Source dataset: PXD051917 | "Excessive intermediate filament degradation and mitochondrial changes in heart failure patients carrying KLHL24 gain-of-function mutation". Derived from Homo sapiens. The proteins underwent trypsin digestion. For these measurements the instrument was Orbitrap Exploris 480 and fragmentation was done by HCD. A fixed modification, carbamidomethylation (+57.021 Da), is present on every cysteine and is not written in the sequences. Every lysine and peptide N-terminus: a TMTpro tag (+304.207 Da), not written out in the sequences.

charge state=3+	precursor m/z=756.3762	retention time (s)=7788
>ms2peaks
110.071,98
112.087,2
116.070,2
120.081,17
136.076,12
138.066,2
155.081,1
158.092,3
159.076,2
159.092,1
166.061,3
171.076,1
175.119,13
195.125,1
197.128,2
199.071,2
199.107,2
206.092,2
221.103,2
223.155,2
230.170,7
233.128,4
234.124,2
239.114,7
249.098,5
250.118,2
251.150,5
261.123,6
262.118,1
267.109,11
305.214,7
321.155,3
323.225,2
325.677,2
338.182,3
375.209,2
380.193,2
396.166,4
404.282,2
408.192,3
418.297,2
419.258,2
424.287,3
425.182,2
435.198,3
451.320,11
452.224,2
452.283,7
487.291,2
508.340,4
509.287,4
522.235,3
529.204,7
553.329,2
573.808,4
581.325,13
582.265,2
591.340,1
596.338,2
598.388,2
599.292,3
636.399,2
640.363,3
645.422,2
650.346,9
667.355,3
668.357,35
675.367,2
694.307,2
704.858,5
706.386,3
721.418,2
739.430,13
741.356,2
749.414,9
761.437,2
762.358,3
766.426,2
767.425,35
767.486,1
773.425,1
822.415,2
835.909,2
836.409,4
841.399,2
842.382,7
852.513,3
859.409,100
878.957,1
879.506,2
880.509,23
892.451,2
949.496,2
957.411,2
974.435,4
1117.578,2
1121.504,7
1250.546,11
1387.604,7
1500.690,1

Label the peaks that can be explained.
| m/z | ion |
|---|---|
| 175.119 | y1 +R |
| 338.182 | y2 +Y |
| 452.224 | y3 +N |
| 599.292 | y4 +F |
| 762.358 | y5 +Y |
| 859.409 | y6 +P |
| 974.435 | y7 +D |
| 1121.504 | y8 +F |
| 1250.546 | y9 +E |
| 1387.604 | y10 +H |
| 694.307 | y10^2 |
| 1500.690 | y11 +I |
| 452.283 | b1 +F |
| 581.325 | b2 +E |
| 668.357 | b3 +S |
| 767.425 | b4 +V |
| 880.509 | b5 +I |
| 509.287 | b6^2 +H |
| 573.808 | b7^2 +E |
| 704.858 | b9^2 +FD |
| 158.092 | y1-NH3 |
| 321.155 | y2-NH3 |
| 435.198 | y3-NH3 |
| 582.265 | y4-NH3 |
| 842.382 | y6-NH3 |
| 957.411 | y7-NH3 |
| 650.346 | b3-H2O |
| 749.414 | b4-H2O |
| 424.287 | a1 |
| 553.329 | a2 |
| 640.363 | a3 |
| 739.430 | a4 |
| 852.513 | a5 |
| 223.155 | internal IH-CO |
| 233.128 | internal PY-CO |
| 234.124 | internal FN-CO |
| 239.114 | internal HE-CO |
| 249.098 | internal HE-H2O |
| 251.150 | internal IH |
| 261.123 | internal PY |
| 262.118 | internal FN |
| 267.109 | internal HE |
| 380.193 | internal IHE |
| 408.192 | internal PYF |
| 425.182 | internal YFN |
| 522.235 | internal PYFN |
| 529.204 | internal HEFD |
| 110.071 | imm. H |
| 112.087 | imm. R-NH3 |
| 120.081 | imm. F |
| 136.076 | imm. Y |
| 305.214 | cleaved tag |

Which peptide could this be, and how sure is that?
* FESVIHEFDPYFNYR 99%

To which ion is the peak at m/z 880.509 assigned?
Assignment for m/z 880.509: b5, i.e. the first 5 residues (FESVI), charge 1+.